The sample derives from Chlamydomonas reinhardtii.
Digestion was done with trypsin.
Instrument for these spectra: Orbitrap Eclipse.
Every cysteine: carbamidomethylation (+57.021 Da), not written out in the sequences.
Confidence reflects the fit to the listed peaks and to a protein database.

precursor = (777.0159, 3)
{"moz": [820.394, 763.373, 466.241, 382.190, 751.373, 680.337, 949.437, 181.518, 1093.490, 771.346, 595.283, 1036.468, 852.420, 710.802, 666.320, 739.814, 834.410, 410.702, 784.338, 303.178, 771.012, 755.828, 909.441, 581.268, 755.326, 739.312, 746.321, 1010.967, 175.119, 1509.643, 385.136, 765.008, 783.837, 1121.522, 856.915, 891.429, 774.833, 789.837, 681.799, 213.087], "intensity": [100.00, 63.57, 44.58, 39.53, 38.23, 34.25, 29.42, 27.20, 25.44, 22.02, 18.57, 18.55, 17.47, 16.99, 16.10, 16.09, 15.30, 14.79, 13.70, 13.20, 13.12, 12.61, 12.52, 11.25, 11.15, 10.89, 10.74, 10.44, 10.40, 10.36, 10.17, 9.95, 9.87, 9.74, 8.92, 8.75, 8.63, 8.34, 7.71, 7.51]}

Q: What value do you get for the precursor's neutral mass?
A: Result 2328.026 Da; calc: (m/z − 1.00728) × 3.

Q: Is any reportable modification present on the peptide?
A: No, none.

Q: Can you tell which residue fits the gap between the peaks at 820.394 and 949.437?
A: Between the peaks lies a gap of 129.043, matching glutamate (E), for which the residue mass is 129.043.

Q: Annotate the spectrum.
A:
y1 +R: 175.12
y2 +Q: 303.18
y3 +Y: 466.24
y4 +E: 595.28
y5 +A: 666.32
y6 +P: 763.37
y6^2: 382.19
y7 +G: 820.39
y7^2: 410.70
y8 +E: 949.44
y9 +S: 1036.47
y10 +G: 1093.49
y13^2 +PDD: 710.80
y14^2 +G: 739.31
y15^2 +T: 789.84
b6: 581.27
b7 +V: 680.34
b8 +A: 751.37
b9 +T: 852.42
b10 +G: 909.44
b12 +PD: 1121.52
b16: 1509.64
b16^2: 755.33
b17^2 +G: 783.84
b9-H2O: 834.41
b10-H2O: 891.43
b15-H2O^2: 681.80
b16-H2O^2: 746.32
b17-H2O^2: 774.83
parent-H2O^3: 771.01
parent-NH3^3: 771.35
internal-PD: 213.09
internal-GPDD: 385.14
y14^2 13C: 739.81
b16^2 13C: 755.83
b17^2 13C: 784.34

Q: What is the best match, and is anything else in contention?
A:
1) AVTHDGVATGPDDGSEGPAEYQR, 0.99

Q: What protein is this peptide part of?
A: EF-hand domain-containing protein (CHLRE_07g334450v5, A0A2K3DK57), residues 650 to 672.

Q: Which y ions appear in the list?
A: y1, y2, y3, y4, y5, y6, y7, y8, y9, y10, y13, y14 and y15.

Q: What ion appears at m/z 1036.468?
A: At m/z 1036.468 the ion is y9, which denotes the last 9 residues (SEGPAEYQR), charge 1+.